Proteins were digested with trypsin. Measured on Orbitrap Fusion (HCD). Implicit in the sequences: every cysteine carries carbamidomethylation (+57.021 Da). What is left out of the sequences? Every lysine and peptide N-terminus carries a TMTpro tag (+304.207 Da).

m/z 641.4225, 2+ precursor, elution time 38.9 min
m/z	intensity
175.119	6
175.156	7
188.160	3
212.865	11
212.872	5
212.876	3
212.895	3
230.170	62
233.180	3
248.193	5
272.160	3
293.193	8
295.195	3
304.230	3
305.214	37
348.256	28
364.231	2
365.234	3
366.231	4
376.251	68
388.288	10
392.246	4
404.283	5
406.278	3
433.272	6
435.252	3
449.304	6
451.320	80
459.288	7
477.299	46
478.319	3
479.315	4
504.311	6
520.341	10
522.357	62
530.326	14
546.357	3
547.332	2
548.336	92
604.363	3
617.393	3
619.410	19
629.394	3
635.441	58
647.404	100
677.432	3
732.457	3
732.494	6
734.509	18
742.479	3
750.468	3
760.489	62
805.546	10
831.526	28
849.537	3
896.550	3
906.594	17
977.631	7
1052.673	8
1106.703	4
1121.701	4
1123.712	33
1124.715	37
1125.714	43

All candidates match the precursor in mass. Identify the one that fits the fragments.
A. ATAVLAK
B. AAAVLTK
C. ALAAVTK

Option: A; peptide: ATAVLAK. Matches (b and y ions) = 12 for A, 5 for B and 4 for C.

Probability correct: 99%
Peak assignments: 647.404 b4, 548.336 b3, 451.320 y1, 376.251 b1, 760.489 b5, 522.357 y2, 635.441 y3, 477.299 b2, 305.214 tag ion, 831.526 b6, 348.256 a1, 619.410 a4, 734.509 y4, 906.594 y6, 530.326 b3-H2O, 520.341 a3, 805.546 y5, 459.288 b2-H2O, 732.494 a5, 449.304 a2, 629.394 b4-H2O, 272.160 TAV internal, 742.479 b5-H2O